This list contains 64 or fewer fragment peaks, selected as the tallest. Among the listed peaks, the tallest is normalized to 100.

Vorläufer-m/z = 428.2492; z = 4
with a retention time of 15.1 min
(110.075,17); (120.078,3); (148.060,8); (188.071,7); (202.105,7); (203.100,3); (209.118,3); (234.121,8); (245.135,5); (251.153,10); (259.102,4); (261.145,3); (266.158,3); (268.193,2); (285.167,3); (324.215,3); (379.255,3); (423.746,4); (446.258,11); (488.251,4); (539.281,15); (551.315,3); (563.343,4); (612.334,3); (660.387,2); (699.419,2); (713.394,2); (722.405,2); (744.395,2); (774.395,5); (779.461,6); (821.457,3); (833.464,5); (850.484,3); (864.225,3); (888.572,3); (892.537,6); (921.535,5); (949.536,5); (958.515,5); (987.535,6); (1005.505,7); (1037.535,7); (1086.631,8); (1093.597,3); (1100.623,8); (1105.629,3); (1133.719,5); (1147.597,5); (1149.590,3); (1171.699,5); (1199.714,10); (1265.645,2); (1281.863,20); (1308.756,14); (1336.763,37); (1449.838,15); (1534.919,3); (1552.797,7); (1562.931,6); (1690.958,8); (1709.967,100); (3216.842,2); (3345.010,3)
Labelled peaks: 110.075 is Imm-H, 148.060 is y1, 251.153 is b2, 261.145 is y2, 379.255 is b3, 423.746 is prec-H2O⁴⁺, 446.258 is b12³⁺, 660.387 is b12-NH3²⁺, 892.537 is b8, 1100.623 is b10, 1147.597 is y10, 1171.699 is a11, 1199.714 is b11, 1308.756 is a12, 1336.763 is b12, 1449.838 is b13, 1534.919 is a14, 1562.931 is b14, 1709.967 is prec
Leading candidate: LHKAISLEHAVHIIE (confidence 0.99)
PTMs: none
Monoisotopic mass: 1708.9624 Da
Precursor error: +3.1 ppm
Intensity explained: 55%
Bond coverage: 9 of 14
Source protein: Semaphorin-4D (SEMA4D, Q92854)
Taxon: Homo sapiens
Residues the ladder does not order: L1-H2, A4-I5, S6-E8, H9-A10

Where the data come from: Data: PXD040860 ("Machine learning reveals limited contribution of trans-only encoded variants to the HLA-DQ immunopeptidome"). Sample species: Homo sapiens. The sample: run type: fraction series; strain: IHW09063; material: HLA-homozygous B lymphoblastoid cells; medium: RPMI with 15% fetal bovine serum and sodium pyruvate; extract: HLA-DQ-bound peptides (SPVL3 antibody affinity eluate); fraction: RP-HPLC fraction 21. No protease step here; the peptides were measured undigested. Measurements were performed with TripleTOF 5600 as the instrument.